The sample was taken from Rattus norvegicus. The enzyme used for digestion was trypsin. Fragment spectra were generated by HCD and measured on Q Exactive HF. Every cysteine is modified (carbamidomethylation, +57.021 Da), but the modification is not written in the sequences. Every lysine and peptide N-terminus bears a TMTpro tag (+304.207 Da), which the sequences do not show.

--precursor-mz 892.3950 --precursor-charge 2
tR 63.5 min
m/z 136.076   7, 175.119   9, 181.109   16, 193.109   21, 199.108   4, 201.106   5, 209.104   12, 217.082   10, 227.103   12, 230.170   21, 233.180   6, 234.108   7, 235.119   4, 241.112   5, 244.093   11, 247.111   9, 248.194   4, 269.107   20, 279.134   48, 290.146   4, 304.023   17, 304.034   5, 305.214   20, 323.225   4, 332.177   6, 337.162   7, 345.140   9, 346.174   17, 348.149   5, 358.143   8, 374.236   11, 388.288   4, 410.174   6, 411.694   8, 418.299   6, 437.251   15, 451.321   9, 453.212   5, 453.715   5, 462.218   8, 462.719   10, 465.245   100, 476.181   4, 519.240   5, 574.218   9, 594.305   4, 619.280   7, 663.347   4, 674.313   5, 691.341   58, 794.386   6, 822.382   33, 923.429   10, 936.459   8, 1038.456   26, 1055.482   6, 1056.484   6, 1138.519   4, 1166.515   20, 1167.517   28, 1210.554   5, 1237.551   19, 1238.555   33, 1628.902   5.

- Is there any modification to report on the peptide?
  No modifications to list.

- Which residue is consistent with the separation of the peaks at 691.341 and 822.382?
  The step is 131.041; methionine (M) has residue mass 131.040 and matches it.

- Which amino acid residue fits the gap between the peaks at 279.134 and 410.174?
  The match is methionine (M): gap 131.040, residue mass 131.040.

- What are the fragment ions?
  279.134 (y2 +PY), 410.174 (y3 +M), 465.245 (b1 +C), 691.341 (b3 +PE), 822.382 (b4 +M), 923.429 (b5 +T), 1038.456 (b6 +D), 1166.515 (b7 +Q), 1237.551 (b8 +A), 437.251 (a1), 663.347 (a3), 794.386 (a4), 1138.519 (a7), 181.109 (int AH-CO), 199.108 (int PE-CO), 209.104 (int AH), 217.082 (int TD), 227.103 (int PE), 241.112 (int HM-CO), 244.093 (int DQ), 269.107 (int HM), 337.162 (int QAH), 345.140 (int TDQ), 358.143 (int PEM), 476.181 (int MTDQ), 574.218 (int PEMTD), 136.076 (immonium Y), 305.214 (whole tag), 1167.517 (b7 M+1)

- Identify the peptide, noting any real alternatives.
  CPEMTDQAHMPY - 99%

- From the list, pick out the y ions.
  y2 and y3.

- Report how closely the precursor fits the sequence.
  The mass error is +3.1 ppm, as the calculated m/z is 892.3923.

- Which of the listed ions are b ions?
  b1, b3, b4, b5, b6, b7 and b8.